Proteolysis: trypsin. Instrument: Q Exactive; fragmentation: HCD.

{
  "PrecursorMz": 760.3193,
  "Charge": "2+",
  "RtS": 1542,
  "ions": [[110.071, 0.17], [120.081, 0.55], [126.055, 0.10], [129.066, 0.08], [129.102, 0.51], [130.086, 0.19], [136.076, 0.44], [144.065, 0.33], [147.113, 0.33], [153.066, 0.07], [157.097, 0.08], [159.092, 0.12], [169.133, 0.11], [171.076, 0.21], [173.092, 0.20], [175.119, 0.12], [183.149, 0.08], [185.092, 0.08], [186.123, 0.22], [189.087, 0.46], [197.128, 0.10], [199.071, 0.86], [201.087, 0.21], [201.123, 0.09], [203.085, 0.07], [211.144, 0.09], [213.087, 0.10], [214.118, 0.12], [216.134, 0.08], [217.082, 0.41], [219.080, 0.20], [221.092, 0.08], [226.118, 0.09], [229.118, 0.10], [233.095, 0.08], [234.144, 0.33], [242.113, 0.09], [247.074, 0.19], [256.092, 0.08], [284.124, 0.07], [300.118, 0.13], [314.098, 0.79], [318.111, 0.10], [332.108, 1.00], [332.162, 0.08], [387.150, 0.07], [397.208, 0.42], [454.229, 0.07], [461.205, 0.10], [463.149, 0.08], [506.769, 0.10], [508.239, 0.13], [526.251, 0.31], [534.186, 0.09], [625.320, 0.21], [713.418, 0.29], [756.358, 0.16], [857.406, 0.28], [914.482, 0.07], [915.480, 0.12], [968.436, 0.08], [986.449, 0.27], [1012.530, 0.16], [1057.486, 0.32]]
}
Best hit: DTDMAEEMVTYSK (0.99)
PTMs: none
Formula: C62H98N14O26S2
Monoisotopic mass: 1518.6218 Da
Precursor error: +1.5 ppm
Share of listed intensity explained: 61%
Backbone bonds with an ion: 8 of 12
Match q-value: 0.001
Peak assignments:
129.102,y1-H2O+
130.086,y1-NH3+
136.076,Imm-Y
147.113,y1+
173.092,AE-CO internal
189.087,a2+
199.071,b2-H2O+
201.087,AE internal
201.123,VT internal
203.085,MA internal
216.134,y2-H2O+
217.082,b2+
219.080,DM-CO internal
234.144,y2+
247.074,DM internal
314.098,b3-H2O+
318.111,DMA internal
332.108,b3+
332.162,MVT internal
397.208,y3+
461.205,EMVT internal
463.149,b4+
534.186,b5+
857.406,y7+
968.436,y8-H2O+
986.449,y8+
1057.486,y9+